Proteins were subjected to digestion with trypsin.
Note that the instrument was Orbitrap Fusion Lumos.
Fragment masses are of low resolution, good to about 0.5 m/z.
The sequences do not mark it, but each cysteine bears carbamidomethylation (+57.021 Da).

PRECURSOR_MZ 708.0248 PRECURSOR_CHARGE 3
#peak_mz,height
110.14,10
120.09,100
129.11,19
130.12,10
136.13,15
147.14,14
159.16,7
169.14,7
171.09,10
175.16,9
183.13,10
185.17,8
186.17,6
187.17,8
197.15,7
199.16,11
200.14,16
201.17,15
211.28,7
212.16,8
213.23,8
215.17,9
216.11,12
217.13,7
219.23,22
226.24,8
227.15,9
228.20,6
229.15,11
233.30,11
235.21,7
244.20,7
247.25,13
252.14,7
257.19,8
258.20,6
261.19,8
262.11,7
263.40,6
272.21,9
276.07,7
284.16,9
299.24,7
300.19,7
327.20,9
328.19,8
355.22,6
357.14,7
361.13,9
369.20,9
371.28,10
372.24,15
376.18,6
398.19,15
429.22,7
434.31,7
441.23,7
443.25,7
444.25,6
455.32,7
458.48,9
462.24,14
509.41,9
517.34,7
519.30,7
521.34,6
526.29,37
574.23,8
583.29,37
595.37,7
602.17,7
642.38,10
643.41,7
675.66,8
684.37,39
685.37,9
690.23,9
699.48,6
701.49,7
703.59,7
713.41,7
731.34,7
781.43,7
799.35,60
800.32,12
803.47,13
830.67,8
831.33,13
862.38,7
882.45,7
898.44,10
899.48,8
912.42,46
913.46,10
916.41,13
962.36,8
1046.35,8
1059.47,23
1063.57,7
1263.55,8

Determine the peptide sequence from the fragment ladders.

For precursor m/z 708.0248 and charge 3+: neutral mass 2121.053 Da.

y ions in order from the C-terminus, measured from water plus a proton (19.018):
y1 147.14: +128.12 = K/Q
y3 372.24: +225.10 = possibly K/Q + P (order not shown)
y4 429.22: +56.98 = G
y5 526.29: +97.07 = P
y6 583.29: +57.00 = G
y7 684.37: +101.08 = T
y8 799.35: +114.98 = D
y9 912.42: +113.07 = L/I
y10 1059.47: +147.05 = F
y12 1263.55: +204.08 = possibly F + G, or G + M(+15.99) (order not shown)
Subtracting the last y ion from MH+: 858.51 = a gap that this step does not resolve

We read the b series from the N-terminus, starting from a proton (1.007):
b2 247.25: +246.24 = possibly D + M, or F + V, or M(+15.99) + V (order not shown)
b3 361.13: +113.88 = N
b4 462.24: +101.11 = T
b? 731.34: +269.10 = possibly L/I + R (order not shown)
b? 916.41: +185.07 = possibly A + N, or G + K/Q (order not shown)
b? 1063.57: +147.16 = F

From b 731.34, y 1263.55 and the neutral mass: 128.18 = K/Q
From b 916.41, y 1263.55 and the neutral mass: 56.89 = G

Reading, N- to C-terminus: (246.24 Da)NT(269.10 Da)(K/Q)GFFLDTGPG(225.10 Da)(K/Q) (unresolved stretches are given as masses). Read L as L or I.

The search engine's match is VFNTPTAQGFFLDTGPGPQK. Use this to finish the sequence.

VF accounts for the 246.24 gap (calc. 246.137).
PTA accounts for the 269.10 gap (calc. 269.138).
PQ accounts for the 225.10 gap (calc. 225.111).
The whole peptide comes to 2121.053 Da, against 2121.053 measured.

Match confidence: very high
What each peak is:
* 147.14 = y1
* 372.24 = y3
* 429.22 = y4
* 215.17 = y4²⁺
* 526.29 = y5
* 583.29 = y6
* 684.37 = y7
* 799.35 = y8
* 912.42 = y9
* 1059.47 = y10
* 1263.55 = y12
* 247.25 = b2
* 361.13 = b3
* 462.24 = b4
* 731.34 = b7
* 916.41 = b9
* 1063.57 = b10
* 129.11 = y1-H2O
* 257.19 = y2-H2O
* 355.22 = y3-NH3
* 781.43 = y8-H2O
* 229.15 = b2-H2O
* 642.38 = b6-H2O
* 713.41 = b7-H2O
* 898.44 = b9-H2O
* 219.23 = a2
* 120.09 = immonium F
* 685.37 = y7 13C
* 800.32 = y8 13C
* 913.46 = y9 13C